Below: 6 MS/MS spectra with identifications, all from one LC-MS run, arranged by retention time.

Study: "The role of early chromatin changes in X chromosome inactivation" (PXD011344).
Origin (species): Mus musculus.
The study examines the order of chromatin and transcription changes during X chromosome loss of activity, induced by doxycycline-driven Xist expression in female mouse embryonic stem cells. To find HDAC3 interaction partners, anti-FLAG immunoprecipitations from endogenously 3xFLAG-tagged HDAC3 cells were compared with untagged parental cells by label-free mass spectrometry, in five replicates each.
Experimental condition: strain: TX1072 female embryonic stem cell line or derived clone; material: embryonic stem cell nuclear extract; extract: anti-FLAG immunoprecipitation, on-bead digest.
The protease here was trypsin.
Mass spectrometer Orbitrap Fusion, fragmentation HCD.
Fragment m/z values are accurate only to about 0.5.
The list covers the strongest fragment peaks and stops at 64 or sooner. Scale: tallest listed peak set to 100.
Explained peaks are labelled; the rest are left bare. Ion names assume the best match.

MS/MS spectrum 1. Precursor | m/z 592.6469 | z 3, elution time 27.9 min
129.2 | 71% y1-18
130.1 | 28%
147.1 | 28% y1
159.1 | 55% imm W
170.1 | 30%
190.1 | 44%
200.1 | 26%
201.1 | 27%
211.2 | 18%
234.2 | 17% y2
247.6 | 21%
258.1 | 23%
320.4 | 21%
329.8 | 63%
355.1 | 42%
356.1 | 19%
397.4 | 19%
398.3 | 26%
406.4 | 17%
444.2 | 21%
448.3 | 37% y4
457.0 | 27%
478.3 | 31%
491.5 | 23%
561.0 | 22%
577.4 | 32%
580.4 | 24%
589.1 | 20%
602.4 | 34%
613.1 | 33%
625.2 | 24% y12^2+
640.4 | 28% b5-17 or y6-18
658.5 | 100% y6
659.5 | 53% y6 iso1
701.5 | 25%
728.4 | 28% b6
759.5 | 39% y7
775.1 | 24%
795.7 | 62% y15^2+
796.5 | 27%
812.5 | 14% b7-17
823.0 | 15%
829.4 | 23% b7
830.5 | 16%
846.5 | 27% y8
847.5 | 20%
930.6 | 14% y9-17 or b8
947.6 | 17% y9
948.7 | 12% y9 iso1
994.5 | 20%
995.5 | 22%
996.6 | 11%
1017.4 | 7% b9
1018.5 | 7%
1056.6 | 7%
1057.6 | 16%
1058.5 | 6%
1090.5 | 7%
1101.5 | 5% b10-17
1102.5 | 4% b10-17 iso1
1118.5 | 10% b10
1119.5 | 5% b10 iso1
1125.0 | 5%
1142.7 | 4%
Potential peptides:
1. WGQREATTSTPLLTSK: 0.99
PTMs: none

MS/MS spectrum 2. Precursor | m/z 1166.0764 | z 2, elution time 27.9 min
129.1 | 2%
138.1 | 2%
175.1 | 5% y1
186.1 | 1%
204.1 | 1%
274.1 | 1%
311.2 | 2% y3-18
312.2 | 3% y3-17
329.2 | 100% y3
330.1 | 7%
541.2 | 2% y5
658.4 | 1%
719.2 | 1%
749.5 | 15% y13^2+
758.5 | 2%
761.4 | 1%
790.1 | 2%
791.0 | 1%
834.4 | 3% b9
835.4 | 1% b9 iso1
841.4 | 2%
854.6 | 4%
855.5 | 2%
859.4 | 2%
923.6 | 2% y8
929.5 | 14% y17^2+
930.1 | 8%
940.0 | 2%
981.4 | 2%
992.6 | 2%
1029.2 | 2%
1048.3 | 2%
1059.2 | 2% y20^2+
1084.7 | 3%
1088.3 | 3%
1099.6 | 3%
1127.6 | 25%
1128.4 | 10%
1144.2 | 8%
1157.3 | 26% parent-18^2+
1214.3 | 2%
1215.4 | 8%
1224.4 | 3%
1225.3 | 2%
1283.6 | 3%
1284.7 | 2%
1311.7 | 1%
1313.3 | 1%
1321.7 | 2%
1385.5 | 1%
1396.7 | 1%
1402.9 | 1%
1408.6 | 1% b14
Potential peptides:
1. TLGSDSTGDTSEKELLRPDPGR: 0.99
PTMs: none

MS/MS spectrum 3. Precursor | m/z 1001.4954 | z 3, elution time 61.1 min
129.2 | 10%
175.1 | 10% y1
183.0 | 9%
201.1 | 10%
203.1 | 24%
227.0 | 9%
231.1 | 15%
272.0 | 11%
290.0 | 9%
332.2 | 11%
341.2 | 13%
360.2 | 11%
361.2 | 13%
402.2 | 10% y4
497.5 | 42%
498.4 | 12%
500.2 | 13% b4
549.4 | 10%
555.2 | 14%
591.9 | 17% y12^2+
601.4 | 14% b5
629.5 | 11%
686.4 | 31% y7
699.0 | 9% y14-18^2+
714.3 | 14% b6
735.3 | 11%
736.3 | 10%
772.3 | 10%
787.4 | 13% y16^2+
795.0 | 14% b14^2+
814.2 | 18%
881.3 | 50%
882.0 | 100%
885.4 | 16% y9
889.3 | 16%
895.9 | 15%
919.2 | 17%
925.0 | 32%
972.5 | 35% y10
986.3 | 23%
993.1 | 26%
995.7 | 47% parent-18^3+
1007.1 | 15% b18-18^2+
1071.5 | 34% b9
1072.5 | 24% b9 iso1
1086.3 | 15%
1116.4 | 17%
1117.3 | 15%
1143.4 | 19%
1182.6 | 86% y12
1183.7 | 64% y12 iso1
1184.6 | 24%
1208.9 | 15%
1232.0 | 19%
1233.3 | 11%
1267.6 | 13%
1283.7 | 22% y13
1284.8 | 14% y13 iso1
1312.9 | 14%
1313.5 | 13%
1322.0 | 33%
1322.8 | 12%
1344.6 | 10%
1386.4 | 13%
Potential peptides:
1. FSHQTLQQTPMMGTMTPLSAQGVQAGVR: 0.99
PTMs: none

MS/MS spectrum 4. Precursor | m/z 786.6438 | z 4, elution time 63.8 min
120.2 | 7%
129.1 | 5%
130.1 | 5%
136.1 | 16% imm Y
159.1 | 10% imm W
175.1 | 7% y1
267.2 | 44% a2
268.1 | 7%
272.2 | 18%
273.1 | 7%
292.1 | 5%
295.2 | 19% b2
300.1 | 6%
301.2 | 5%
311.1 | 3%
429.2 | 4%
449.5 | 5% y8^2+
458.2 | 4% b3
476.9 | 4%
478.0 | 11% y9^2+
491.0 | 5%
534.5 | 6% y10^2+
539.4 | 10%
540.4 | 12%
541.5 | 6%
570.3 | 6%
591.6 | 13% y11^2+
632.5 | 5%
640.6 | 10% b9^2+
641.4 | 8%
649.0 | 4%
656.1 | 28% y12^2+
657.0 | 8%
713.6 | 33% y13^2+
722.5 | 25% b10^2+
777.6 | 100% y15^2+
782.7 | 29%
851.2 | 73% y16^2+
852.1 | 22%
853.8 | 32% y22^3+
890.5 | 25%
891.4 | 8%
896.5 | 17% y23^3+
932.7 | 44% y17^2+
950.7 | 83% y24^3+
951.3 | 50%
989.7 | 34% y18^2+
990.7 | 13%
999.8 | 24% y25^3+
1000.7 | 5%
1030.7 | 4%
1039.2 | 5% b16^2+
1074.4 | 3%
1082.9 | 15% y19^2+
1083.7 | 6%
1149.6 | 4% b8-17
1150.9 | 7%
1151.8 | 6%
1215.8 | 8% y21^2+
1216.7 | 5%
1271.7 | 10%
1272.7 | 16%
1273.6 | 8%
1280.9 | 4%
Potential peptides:
1. FFYQKEHWNYFGADENLGPVAVSIRR: 0.99
PTMs: none

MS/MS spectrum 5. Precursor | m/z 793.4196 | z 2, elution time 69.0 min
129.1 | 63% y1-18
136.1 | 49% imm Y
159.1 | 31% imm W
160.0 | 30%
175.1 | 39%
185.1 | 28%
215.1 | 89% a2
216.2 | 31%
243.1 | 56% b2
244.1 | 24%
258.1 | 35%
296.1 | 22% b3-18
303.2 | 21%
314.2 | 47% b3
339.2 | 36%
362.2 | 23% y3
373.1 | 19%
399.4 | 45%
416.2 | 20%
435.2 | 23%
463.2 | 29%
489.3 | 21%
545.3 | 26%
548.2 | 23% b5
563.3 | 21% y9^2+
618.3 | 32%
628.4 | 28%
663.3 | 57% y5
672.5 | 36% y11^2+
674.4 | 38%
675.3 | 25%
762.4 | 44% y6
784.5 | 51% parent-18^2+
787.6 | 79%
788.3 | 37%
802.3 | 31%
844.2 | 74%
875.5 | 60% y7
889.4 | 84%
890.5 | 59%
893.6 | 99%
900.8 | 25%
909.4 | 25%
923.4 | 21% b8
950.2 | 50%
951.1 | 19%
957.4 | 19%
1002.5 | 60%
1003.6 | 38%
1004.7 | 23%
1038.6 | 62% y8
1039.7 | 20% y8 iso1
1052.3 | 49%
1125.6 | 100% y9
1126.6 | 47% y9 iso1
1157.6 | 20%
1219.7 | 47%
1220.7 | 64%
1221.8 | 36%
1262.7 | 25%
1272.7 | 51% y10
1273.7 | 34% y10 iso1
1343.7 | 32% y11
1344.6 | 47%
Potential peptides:
1. ELAFSYLVWDSKK: 0.99
PTMs: none

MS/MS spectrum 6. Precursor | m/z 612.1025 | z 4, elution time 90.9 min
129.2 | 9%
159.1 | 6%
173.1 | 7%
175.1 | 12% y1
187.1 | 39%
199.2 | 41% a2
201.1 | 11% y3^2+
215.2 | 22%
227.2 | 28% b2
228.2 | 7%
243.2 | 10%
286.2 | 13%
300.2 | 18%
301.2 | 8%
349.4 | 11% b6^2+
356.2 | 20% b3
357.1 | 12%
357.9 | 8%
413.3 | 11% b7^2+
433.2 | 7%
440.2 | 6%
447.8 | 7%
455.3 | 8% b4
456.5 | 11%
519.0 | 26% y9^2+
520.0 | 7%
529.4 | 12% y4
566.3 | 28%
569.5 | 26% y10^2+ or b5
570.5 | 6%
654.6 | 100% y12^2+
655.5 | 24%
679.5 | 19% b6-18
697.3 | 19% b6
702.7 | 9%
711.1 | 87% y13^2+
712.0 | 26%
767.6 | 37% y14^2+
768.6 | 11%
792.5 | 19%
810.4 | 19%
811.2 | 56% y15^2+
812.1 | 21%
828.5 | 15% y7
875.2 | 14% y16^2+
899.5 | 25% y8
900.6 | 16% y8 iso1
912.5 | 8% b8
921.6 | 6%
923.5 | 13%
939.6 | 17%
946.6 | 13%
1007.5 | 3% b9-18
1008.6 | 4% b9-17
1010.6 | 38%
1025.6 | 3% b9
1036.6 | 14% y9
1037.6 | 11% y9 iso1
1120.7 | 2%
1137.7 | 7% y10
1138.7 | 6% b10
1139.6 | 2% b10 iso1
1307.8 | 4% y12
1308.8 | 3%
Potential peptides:
1. LLEVNQQSLLGLTHAEAVQLLR: 0.99
PTMs: none